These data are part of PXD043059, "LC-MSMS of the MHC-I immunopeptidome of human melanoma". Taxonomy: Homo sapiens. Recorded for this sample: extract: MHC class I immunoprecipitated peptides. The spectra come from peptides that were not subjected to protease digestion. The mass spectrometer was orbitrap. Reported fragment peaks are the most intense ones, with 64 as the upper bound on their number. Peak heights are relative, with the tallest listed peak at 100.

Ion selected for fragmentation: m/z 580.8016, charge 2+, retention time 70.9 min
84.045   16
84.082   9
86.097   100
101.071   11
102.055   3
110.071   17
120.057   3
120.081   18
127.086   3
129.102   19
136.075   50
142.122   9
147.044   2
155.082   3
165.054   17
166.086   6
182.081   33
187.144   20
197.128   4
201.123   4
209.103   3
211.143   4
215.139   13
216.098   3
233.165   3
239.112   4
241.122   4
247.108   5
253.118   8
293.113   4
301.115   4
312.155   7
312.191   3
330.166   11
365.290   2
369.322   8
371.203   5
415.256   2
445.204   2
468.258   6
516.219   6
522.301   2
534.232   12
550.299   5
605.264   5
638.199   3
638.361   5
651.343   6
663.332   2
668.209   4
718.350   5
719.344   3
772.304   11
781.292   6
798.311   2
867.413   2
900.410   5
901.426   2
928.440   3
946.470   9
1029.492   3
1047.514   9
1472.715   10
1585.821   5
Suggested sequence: ITDLLAHTNY (prob. 0.99)
Modified residues: none; Elemental formula: C52H81N13O17; Backbone bonds with an ion: 7 of 9; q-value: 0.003; Protein's organism: Homo sapiens; Observed mass: 1159.589 Da; Stretches of unproven order: H7-N9
Assigned peaks:
182.081 → y1 +Y
534.232 → y4 +HTN
605.264 → y5 +A
718.350 → y6 +L
946.470 → y8 +DL
1047.514 → y9 +T
215.139 → b2 +IT
330.166 → b3 +D
516.219 → y4-H2O
928.440 → y8-H2O
1029.492 → y9-H2O
197.128 → b2-H2O
312.155 → b3-H2O
187.144 → a2
209.103 → internal AH
216.098 → internal TN
239.112 → internal HT
86.097 → imm(L/I)
110.071 → imm(H)
136.075 → imm(Y)